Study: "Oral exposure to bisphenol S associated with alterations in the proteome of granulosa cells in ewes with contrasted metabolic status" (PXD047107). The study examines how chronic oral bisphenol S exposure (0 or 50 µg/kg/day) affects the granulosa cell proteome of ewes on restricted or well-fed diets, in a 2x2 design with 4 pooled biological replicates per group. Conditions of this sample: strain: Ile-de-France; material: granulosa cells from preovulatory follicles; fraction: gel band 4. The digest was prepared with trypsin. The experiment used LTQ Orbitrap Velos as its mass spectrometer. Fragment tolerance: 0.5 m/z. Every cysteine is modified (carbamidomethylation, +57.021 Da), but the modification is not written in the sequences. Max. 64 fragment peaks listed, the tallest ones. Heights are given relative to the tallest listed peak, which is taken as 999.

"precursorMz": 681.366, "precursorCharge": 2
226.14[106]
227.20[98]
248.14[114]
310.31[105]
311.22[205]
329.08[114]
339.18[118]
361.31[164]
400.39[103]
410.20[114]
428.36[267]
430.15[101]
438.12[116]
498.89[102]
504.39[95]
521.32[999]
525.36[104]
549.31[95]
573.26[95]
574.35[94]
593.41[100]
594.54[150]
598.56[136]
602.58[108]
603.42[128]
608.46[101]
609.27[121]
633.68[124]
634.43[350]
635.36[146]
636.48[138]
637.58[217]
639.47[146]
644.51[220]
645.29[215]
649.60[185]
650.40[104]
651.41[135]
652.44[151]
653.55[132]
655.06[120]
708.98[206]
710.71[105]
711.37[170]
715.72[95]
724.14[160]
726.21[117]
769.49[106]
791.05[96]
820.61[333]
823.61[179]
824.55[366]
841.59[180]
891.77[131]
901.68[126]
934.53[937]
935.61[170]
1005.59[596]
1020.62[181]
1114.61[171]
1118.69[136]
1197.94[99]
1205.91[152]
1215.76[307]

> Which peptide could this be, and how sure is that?
- GVSLANWLCLTK 99%

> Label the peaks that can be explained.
[(248.14, "y2"), (361.31, "y3"), (521.32, "y4"), (634.43, "y5"), (820.61, "y6"), (934.53, "y7"), (1005.59, "y8"), (1118.69, "y9"), (603.42, "y10++"), (428.36, "b5"), (841.59, "b8"), (1114.61, "b10"), (1215.76, "b11"), (226.14, "b3-H2O"), (339.18, "b4-H2O"), (525.36, "b6-NH3"), (711.37, "b7-NH3"), (823.61, "b8-H2O"), (824.55, "b8-NH3"), (400.39, "a5"), (635.36, "y5 isotope"), (935.61, "y7 isotope")]

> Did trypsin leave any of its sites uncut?
Zero missed sites.